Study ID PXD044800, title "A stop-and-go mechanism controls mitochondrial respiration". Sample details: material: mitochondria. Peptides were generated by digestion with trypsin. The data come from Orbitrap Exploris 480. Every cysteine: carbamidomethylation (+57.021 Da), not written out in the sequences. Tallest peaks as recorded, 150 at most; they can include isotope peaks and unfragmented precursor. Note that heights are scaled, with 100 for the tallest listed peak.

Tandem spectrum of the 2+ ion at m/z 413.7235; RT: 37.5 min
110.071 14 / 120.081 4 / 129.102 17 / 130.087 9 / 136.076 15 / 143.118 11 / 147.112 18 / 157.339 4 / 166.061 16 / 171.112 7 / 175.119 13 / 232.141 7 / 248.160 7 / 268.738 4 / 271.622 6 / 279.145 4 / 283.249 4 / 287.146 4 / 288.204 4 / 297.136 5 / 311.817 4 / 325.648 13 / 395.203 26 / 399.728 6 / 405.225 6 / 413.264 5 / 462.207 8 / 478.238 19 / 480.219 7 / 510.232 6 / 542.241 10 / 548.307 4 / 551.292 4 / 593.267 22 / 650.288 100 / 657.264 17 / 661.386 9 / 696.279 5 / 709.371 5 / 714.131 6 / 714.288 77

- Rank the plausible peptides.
  [Formyl]-HLSNVTK 90%

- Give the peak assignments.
    110.07 imm H
  129.10 y1-H2O
  130.09 y1-NH3
  147.11 y1
  166.06 b1
  248.16 y2
  279.15 b2
  462.21 b4-H2O
  480.22 b4
  548.31 y5
  661.39 y6

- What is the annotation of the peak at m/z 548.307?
  m/z: 548.307 | Ion: y5 | Description: the last 5 residues (SNVTK), charge 1+

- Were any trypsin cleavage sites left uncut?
  It has none.

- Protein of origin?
  Oxaloacetate tautomerase FMP41, mitochondrial (FMP41, P53889), residues 97 to 103.